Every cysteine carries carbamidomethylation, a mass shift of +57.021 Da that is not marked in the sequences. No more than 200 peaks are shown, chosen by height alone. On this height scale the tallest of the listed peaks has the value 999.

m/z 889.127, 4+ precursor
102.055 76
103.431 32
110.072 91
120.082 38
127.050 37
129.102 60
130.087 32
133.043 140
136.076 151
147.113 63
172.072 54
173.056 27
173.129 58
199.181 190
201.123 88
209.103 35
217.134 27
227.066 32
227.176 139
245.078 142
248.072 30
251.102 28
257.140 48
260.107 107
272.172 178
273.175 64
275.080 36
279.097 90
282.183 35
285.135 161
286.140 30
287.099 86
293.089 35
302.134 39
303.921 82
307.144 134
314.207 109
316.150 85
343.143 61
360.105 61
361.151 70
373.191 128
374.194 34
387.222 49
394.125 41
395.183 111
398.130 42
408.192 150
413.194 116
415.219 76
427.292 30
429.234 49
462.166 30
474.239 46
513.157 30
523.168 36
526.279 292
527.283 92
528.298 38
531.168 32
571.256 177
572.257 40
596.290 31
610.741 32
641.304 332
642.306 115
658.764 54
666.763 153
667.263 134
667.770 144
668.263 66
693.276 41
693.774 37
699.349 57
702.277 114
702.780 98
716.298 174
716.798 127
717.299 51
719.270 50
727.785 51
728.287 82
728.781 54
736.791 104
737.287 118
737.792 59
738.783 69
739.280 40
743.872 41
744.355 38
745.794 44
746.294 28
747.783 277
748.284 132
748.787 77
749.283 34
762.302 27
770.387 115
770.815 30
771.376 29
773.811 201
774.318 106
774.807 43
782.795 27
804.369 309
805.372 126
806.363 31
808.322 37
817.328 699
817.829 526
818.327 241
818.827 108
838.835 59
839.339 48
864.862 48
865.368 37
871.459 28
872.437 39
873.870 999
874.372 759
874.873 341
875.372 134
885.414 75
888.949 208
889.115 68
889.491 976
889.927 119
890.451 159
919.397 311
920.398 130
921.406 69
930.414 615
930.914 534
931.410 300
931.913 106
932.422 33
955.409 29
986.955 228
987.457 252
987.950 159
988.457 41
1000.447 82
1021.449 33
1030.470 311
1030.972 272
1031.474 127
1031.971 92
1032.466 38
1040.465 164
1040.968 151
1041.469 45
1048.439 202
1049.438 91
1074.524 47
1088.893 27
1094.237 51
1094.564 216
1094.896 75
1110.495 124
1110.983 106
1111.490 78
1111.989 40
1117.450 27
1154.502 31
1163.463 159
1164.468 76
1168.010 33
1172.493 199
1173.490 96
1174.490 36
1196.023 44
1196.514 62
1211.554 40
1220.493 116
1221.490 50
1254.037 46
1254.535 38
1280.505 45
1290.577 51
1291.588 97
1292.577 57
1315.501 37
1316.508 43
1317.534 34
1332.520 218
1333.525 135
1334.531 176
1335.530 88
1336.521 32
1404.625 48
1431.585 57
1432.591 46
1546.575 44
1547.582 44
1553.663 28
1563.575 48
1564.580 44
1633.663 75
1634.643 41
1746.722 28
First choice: HFQIDYDEDGNCSLIISDVCGDDDAKYTCK
Reliability: 99%
Intensity explained: 75% | Cleavages seen: 27 of 29 | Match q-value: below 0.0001 | Precursor neutral mass: 3552.479 Da
Peak assignments: 102.06 immonium E, 110.07 immonium H, 120.08 immonium F, 129.10 y1-H2O, 130.09 y1-NH3, 133.04 immonium C(cam), 136.08 immonium Y, 147.11 y1, 172.07 internal GN, 173.06 internal DG, 173.13 internal SL-CO, 199.18 internal LI-CO, 201.12 internal SL, 227.07 internal DE-H2O, 227.18 internal LI, 245.08 internal DE, 248.07 internal CS, 251.10 internal DY-CO, 257.14 a2, 260.11 internal VC, 275.08 internal NC, 279.10 internal DY, 285.14 b2, 286.14 b2 isotope, 287.10 internal DGN, 302.13 internal SDV, 307.14 y2, 314.21 internal SLI, 316.15 internal ISD, 343.14 internal CSL-H2O, 360.11 internal DED, 361.15 internal CSL, 394.13 internal DYD, 395.18 b3-H2O, 408.19 y3, 413.19 b3, 415.22 internal ISDV, 427.29 internal SLII, 429.23 internal IISD, 462.17 internal SDVC, 474.24 internal CSLI, 523.17 internal DYDE, 526.28 b4, 527.28 b4 isotope, 571.26 y4, 572.26 y4 isotope, 610.74 b10++, 641.30 b5, 642.31 b5 isotope, 658.76 b11-H2O++, 666.76 y11++, 667.26 y11++ isotope, 667.77 y11++ 2nd isotope, 699.35 y5, 716.30 y12++, 716.80 y12++ isotope, 717.30 y12++ 2nd isotope, 738.78 b12-H2O++, 739.28 b12-H2O++ isotope, 747.78 b12++, 748.28 b12++ isotope, 748.79 b12++ 2nd isotope, 749.28 b12++ 3rd isotope, 770.39 y6, 773.81 y13++, 774.32 y13++ isotope, 804.37 b6, 805.37 b6 isotope, 808.32 y14-H2O++, 817.33 y14++, 817.83 y14++ isotope, 818.33 y14++ 2nd isotope, 818.83 y14++ 3rd isotope, 838.84 b14-H2O++, 839.34 b14-H2O++ isotope, 864.86 y15-H2O++, 865.37 y15-H2O++ isotope, 873.87 y15++, 874.37 y15++ isotope, 874.87 y15++ 2nd isotope, 875.37 y15++ 3rd isotope, 885.41 y7, 919.40 b7, 920.40 b7 isotope, 921.41 b7 2nd isotope, 930.41 y16++, 930.91 y16++ isotope, 931.41 y16++ 2nd isotope, 931.91 y16++ 3rd isotope, 986.96 y17++, 987.46 y17++ isotope, 987.95 y17++ 2nd isotope, 988.46 y17++ 3rd isotope, 1000.45 y8, 1030.47 y18++, 1030.97 y18++ isotope, 1031.47 y18++ 2nd isotope, 1031.97 y18++ 3rd isotope, 1048.44 b8, 1049.44 b8 isotope, 1110.50 y19++, 1163.46 b9, 1164.47 b9 isotope, 1172.49 y10, 1173.49 y10 isotope, 1174.49 y10 2nd isotope, 1196.02 y21++, 1220.49 b10, 1221.49 b10 isotope, 1315.50 y11-NH3, 1316.51 b11-H2O, 1332.52 y11, 1333.53 y11 isotope, 1334.53 b11, 1335.53 b11 isotope, 1336.52 b11 2nd isotope, 1431.59 y12, 1432.59 y12 isotope, 1563.58 b13-H2O, 1564.58 b13-H2O isotope, 1633.66 y14, 1746.72 y15

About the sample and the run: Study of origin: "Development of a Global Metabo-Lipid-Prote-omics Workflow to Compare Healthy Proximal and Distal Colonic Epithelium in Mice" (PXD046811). The sample under study is from Mus musculus. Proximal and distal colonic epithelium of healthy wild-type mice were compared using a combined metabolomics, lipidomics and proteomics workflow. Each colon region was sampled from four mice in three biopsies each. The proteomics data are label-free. Recorded for this sample: genotype: wild type; health: healthy. Cleavage enzyme: trypsin. Instrument used: Q Exactive HF-X. Fragmentation used: HCD.